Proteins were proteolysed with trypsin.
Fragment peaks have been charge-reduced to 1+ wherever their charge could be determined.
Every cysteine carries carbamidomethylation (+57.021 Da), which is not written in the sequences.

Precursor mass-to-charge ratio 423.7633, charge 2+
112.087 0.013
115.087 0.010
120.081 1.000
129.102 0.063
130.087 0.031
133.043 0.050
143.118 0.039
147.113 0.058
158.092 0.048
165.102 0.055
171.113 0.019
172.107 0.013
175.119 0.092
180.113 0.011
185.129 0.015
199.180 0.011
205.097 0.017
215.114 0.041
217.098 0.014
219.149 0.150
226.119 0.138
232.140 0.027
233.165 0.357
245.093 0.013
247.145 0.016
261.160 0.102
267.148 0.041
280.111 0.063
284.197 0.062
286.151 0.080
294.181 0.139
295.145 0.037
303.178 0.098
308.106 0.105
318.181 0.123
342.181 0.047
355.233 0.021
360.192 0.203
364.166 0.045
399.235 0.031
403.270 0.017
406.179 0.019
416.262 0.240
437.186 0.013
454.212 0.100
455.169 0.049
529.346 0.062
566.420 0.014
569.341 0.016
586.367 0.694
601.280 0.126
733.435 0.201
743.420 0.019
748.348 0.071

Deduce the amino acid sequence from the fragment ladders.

For the precursor at m/z 423.7633 in charge state 2+, the neutral mass is 845.512 Da.

y series, read from the C-terminus, starting from water plus a proton (19.018):
y1 175.119: +156.101 = R
y2 232.140: +57.021 = G
y3 303.178: +71.038 = A
y4 416.262: +113.084 = L/I
y5 529.346: +113.084 = L/I
y6 586.367: +57.021 = G
y7 733.435: +147.068 = F
How far from the last y ion to MH+? 113.08 = L/I

Beginning at a proton (1.007), read the b ions from the N-terminus:
b2 261.160: +260.153 = maybe F + L/I; order not shown
b3 318.181: +57.021 = G

LFGIIAGR, calculated mass 845.512 Da, is the peptide that was matched. The mass differences alone cannot distinguish L from I.

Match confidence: very strong, 99%
Fragment assignments:
- immonium R-NH3, 112.087
- immonium F, 120.081
- int. GI-CO, 143.118
- y1-NH3, 158.092
- int. GI, 171.113
- y1, 175.119
- int. IA, 185.129
- int. FG, 205.097
- y2-NH3, 215.114
- y2, 232.140
- a2, 233.165
- b2, 261.160
- int. GII, 284.197
- y3-NH3, 286.151
- y3, 303.178
- b3, 318.181
- int. GIIA, 355.233
- y4-NH3, 399.235
- y4, 416.262
- y5, 529.346
- y6-NH3, 569.341
- y6, 586.367
- y7, 733.435